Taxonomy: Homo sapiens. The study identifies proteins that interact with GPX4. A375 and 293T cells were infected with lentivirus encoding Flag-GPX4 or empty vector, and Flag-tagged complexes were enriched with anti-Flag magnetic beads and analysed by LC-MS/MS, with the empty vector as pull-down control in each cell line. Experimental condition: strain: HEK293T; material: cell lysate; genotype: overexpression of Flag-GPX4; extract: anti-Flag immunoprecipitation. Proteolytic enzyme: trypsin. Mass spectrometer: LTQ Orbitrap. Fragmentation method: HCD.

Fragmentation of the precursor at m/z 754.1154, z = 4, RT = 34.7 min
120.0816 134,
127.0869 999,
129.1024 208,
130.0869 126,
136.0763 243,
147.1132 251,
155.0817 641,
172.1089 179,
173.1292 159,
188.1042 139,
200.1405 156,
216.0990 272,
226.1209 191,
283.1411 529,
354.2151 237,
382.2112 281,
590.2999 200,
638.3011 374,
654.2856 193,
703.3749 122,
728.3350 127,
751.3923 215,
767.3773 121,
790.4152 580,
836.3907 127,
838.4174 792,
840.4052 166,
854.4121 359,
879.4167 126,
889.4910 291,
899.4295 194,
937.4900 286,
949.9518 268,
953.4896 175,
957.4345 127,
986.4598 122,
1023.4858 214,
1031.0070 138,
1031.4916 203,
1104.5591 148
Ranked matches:
1) GPQVYTMAPPK[Carbamidomethyl]EEM[Oxidation]TQSQVSITC[Carbamidomethyl]MVK | speculative, 10%
2) GPQVYTMAPPKE[Carbamidomethyl]EM[Oxidation]TQSQVSITC[Carbamidomethyl]MVK | speculative, 10%
3) GPQVYTMAPPKEE[Carbamidomethyl]M[Oxidation]TQSQVSITC[Carbamidomethyl]MVK | speculative, 10%
Annotated peaks under the best match: 127.0869 a2; 129.1024 y1-H2O; 130.0869 y1-NH3; 136.0763 Imm-Y; 147.1132 y1; 155.0817 b2; 188.1042 internal QS-CO; 216.0990 internal QS; 226.1209 internal PQ; 283.1411 b3; 354.2151 a4; 382.2112 b4; 638.3011 y5; 751.3923 y6; 838.4174 y7; 937.4900 y8; 986.4598 y16++